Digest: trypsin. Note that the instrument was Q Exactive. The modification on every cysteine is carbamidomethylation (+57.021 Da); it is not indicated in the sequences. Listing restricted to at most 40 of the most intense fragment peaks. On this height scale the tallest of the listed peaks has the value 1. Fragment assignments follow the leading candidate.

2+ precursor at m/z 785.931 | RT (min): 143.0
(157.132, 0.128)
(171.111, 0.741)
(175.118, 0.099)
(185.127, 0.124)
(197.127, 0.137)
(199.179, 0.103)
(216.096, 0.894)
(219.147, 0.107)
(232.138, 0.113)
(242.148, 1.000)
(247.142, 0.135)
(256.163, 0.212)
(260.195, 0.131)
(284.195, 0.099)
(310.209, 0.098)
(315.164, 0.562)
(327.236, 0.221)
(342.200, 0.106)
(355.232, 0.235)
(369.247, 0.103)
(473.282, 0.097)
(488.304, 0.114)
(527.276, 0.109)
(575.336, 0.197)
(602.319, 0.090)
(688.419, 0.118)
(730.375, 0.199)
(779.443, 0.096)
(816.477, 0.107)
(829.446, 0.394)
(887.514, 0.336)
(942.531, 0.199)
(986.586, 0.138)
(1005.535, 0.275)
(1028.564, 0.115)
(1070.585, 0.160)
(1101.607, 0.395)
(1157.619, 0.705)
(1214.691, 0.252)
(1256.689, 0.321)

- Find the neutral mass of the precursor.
  It comes to 1569.847 Da, via (m/z − 1.00728) × 2.

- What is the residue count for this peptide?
  14 amino acid residues.

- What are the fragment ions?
  y1+ 175.118 | y2+ 232.138 | y4+ 473.282 | y5+ 602.319 | y6+ 730.375 | y7+ 829.446 | y8+ 942.531 | y9+ 1070.585 | y10+ 1157.619 | y11+ 1256.689 | b2+ 216.096 | b3+ 315.164

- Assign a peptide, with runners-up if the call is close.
  TNVVSQIVQELQGR
Match probability: 99%
Also possible: n/a
Probable second peptide in the scan: VAALLDVAQISDIIK (2+), giving b2+ 171.111 | b3+ 242.148 | y2+ 260.195 | b4+ 355.232 | y4+ 488.304 | y5+ 575.336 | y6+ 688.419 | y7+ 816.477 | y8+ 887.514 | y9+ 986.586 | y10+ 1101.607 | y11+ 1214.691